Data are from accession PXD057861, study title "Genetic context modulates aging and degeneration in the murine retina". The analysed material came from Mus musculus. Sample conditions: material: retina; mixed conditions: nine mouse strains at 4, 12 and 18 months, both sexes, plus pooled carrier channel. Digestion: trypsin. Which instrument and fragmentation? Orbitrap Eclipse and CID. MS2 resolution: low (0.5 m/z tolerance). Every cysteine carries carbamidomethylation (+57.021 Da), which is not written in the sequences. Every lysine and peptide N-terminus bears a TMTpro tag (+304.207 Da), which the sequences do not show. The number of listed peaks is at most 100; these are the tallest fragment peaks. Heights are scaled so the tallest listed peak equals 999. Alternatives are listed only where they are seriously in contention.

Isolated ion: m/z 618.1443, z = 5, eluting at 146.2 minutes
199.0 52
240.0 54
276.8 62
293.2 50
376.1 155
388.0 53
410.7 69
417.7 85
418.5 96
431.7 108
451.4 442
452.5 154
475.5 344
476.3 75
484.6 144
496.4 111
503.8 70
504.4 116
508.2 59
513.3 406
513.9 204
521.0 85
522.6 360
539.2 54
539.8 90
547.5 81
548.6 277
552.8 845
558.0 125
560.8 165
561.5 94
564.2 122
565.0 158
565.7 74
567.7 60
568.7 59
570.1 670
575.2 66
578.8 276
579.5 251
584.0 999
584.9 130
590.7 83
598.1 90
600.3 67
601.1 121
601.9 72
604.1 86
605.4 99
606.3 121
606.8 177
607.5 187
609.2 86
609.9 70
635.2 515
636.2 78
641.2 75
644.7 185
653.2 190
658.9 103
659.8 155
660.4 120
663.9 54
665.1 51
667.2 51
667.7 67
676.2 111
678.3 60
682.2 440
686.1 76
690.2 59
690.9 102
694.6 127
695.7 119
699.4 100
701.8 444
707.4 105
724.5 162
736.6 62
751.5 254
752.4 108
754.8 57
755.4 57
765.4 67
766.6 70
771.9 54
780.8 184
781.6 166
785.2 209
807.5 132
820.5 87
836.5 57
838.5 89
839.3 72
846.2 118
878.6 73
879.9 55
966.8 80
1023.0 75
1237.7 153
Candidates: {"IFGESEQAAPLIEQLIYEQATK": "99%"}
Modified residues: only the fixed ones
Calculated mass: 3085.6833 Da
Matched intensity: 19%
Bonds covered: 8 of 21
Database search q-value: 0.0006
Neutral mass: 3085.685 Da
Peaks accounted for: y2++ at 276.8 | y1 at 451.4 | y1 isotope at 452.5 | y6++ at 522.6 | b8++ at 584.0 | y9++ at 699.4 | b11++ at 724.5 | y4 or b4 at 751.5 | y11++ or b5-H2O at 820.5 | b13-H2O++ at 836.5 | b5 at 838.5 | b9 at 1237.7